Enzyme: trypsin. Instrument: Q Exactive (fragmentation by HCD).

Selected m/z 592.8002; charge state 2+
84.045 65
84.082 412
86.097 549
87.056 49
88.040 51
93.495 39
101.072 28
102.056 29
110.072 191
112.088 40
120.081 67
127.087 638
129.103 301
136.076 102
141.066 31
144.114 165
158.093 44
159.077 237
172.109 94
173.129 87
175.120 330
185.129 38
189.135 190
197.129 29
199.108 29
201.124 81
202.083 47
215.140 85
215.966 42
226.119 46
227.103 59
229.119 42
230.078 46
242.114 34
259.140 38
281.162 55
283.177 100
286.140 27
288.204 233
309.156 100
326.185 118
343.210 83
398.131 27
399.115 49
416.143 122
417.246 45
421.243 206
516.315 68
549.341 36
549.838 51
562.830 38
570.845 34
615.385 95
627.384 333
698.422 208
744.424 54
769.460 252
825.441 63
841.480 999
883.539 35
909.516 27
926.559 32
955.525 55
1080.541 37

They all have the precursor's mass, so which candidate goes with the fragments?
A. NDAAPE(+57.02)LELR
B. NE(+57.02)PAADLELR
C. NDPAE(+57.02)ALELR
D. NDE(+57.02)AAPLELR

Answer: D
Number of matched b and y ions: 5 for A, 3 for B, 5 for C and 9 for D.

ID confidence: 90%
Labelled peaks: {"84.045": "E-H2O immonium", "86.097": "L/I immonium", "87.056": "a1", "88.040": "D immonium", "102.056": "E immonium", "112.088": "R-NH3 immonium", "158.093": "y1-NH3", "175.120": "y1", "202.083": "a2", "230.078": "b2", "288.204": "y2", "398.131": "b3-H2O", "399.115": "b3-NH3", "416.143": "b3", "417.246": "y3", "627.384": "y5", "698.422": "y6", "769.460": "y7", "955.525": "y8"}